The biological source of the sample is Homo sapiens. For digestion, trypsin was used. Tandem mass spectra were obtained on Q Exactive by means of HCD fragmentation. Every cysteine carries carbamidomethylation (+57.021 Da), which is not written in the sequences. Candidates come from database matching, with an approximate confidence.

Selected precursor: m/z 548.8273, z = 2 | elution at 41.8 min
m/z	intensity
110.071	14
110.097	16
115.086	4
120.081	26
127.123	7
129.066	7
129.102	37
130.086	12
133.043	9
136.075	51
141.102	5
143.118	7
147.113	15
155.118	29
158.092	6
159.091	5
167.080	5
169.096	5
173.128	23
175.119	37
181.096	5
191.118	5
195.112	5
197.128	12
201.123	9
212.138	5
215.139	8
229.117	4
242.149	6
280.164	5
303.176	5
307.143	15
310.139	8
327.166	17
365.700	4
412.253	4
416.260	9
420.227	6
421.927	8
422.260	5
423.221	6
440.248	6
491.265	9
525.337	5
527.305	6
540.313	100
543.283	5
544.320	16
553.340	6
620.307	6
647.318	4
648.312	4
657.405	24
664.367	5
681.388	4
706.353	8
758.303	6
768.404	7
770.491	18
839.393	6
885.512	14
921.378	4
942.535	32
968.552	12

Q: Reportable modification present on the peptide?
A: Yes. Reportable: an acetaldehyde adduct on the N-terminus.

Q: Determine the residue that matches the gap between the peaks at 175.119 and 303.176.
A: It works out to 128.057, which fits glutamine (Q) (residue mass 128.059).

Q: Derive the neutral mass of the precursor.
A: 1095.640 Da = 2 × (m/z − 1.00728).

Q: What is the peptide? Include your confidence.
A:
* (+26.02)-KGDIIQLQR 90%

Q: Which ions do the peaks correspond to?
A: 127.123 = a1+ | 155.118 = b1+ | 158.092 = y1-NH3+ | 175.119 = y1+ | 195.112 = b2-NH3+ | 201.123 = internal DI-CO | 212.138 = b2+ | 229.117 = internal DI | 242.149 = internal IQ | 303.176 = y2+ | 310.139 = b3-NH3+ | 327.166 = b3+ | 412.253 = a4+ | 416.260 = y3+ | 423.221 = b4-NH3+ | 440.248 = b4+ | 525.337 = a5+ | 540.313 = precursor-NH3++ | 544.320 = y4+ | 553.340 = b5+ | 657.405 = y5+ | 664.367 = b6-NH3+ | 681.388 = b6+ | 770.491 = y6+ | 885.512 = y7+ | 942.535 = y8+